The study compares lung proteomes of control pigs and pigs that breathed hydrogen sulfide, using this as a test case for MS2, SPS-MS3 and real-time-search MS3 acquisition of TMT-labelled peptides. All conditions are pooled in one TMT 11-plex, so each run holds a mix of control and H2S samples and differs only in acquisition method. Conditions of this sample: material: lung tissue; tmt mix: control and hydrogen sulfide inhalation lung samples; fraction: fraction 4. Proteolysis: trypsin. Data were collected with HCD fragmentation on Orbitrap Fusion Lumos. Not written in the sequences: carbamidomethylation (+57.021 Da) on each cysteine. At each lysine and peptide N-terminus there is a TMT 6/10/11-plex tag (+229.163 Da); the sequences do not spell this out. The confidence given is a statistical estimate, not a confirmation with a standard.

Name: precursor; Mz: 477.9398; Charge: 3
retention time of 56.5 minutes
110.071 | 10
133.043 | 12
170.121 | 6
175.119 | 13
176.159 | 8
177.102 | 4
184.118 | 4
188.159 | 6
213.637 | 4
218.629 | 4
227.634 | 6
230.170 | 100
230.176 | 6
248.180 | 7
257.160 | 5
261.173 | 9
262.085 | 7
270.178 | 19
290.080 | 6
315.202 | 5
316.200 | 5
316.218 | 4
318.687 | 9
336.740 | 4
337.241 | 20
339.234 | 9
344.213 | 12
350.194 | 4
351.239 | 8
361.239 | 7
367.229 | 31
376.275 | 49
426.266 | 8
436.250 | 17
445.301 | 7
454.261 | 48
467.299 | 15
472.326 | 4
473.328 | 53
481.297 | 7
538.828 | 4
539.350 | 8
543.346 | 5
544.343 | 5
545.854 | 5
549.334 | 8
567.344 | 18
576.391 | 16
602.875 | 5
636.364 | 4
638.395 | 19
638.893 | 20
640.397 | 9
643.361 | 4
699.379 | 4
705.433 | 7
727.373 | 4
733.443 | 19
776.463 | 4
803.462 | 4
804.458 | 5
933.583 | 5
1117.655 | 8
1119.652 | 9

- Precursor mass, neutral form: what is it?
  1430.798 Da, the result of (m/z minus 1.00728) times 3.

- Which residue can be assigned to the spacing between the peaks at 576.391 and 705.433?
  The gap equals 129.042 and corresponds to glutamate (E), which has a residue mass of 129.043.

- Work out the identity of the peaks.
  m/z 376.28: y1
m/z 576.39: y3
m/z 705.43: y4
m/z 367.23: b1
m/z 184.12: b1++
m/z 454.26: b2
m/z 227.63: b2++
m/z 567.34: b3
m/z 727.37: b4
m/z 344.21: y4-H2O++
m/z 436.25: b2-H2O
m/z 218.63: b2-H2O++
m/z 549.33: b3-H2O
m/z 339.23: a1
m/z 426.27: a2
m/z 539.35: a3
m/z 699.38: a4
m/z 110.07: Imm-H
m/z 133.04: Imm-C(cam)
m/z 230.17: cleaved tag

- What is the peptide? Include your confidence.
  HSICEVTK
Estimated confidence: 99%